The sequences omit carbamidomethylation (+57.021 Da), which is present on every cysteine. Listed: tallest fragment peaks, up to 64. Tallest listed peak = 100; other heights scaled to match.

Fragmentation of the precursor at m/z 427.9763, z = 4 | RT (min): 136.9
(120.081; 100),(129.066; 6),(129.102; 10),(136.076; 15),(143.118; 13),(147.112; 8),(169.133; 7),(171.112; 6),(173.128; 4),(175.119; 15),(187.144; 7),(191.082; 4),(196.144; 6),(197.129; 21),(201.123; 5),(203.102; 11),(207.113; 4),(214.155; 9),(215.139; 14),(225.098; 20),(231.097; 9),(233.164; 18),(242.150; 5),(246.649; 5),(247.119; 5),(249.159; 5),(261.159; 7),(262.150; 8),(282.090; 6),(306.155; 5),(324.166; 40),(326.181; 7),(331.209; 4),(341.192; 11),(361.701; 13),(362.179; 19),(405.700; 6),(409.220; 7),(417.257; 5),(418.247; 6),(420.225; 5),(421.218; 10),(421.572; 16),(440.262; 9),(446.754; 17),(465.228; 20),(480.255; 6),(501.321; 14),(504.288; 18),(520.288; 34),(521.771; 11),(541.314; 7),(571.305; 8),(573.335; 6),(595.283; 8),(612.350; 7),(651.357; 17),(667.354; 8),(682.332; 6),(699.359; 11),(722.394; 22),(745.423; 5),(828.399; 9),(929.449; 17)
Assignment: SHVPVFITEQMVGHK [0.99]
Modifications: none
Mass error: -0.3 ppm
Share of listed intensity explained: 57%
Cleavages seen: 12 of 14
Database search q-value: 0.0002
Measured neutral mass: 1707.876 Da
Peak annotations: 120.081 -> immonium F, 324.166 -> b3, 520.288 -> b5, 197.129 -> internal-VP, 225.098 -> b2, 465.228 -> y8++, 233.164 -> internal-FI-CO, 929.449 -> y8, 215.139 -> internal-IT, 699.359 -> y6, 521.771 -> y9++, 203.102 -> internal-TE-CO, 341.192 -> y3, 421.218 -> b4, 129.102 -> y1-H2O, 231.097 -> internal-TE, 440.262 -> y4, 828.399 -> y7, 147.112 -> y1, 571.305 -> y5, 667.354 -> b6, 187.144 -> internal-IT-CO, 261.159 -> internal-FI, 169.133 -> internal-VP-CO, 682.332 -> y6-NH3, 405.700 -> y7-H2O++, 306.155 -> b3-H2O

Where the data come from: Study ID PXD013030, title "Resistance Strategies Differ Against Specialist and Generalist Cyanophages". Digest: trypsin. Instrument: Q Exactive, HCD.